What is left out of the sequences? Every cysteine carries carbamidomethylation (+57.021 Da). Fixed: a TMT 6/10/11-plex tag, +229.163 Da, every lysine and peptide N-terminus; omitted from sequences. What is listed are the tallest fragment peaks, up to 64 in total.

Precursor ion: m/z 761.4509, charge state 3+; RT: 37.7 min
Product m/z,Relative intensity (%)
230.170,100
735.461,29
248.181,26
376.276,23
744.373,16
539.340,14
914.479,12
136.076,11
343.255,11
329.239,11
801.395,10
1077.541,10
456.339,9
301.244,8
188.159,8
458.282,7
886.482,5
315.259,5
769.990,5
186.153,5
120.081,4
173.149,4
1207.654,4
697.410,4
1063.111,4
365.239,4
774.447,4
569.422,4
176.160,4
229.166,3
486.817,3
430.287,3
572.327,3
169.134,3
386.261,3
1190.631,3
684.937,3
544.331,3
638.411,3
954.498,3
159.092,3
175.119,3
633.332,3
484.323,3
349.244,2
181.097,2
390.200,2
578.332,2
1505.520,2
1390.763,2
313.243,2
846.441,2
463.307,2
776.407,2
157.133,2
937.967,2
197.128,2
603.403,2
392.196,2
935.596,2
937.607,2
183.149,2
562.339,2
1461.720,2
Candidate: VENGDGIYLKPVYK (confident)
Modified residues: only the fixed ones
Elemental formula: C98[13C]12H175N20[15N]3O28
Calculated monoisotopic mass: 2281.3291 Da
Precursor mass error: +0.8 ppm
Bond coverage: 12 of 13
Taxon: Rattus norvegicus
Observed mass: 2281.331 Da
Order not fixed by the main ion series: G4-D5
Matched peaks: 136.08: imm(Y), 169.13: internal-PV-CO, 197.13: internal-PV, 230.17: tag ion, 301.24: a1, 329.24: b1, 376.28: y1, 430.29: a2, 458.28: b2, 539.34: y2, 544.33: a3, 572.33: b3, 603.40: y6 2+, 638.41: y3, 684.94: y7 2+, 735.46: y4, 744.37: b5, 769.99: y9 2+, 774.45: b10 2+, 801.40: b6, 886.48: a7, 914.48: b7, 1077.54: b8, 1190.63: b9

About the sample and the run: The sample originates from Rattus norvegicus. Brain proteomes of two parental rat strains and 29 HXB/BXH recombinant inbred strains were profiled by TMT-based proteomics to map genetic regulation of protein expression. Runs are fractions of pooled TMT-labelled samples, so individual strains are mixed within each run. Sample conditions: material: whole brain. Digestion: trypsin. Acquisition: HCD on Orbitrap Fusion.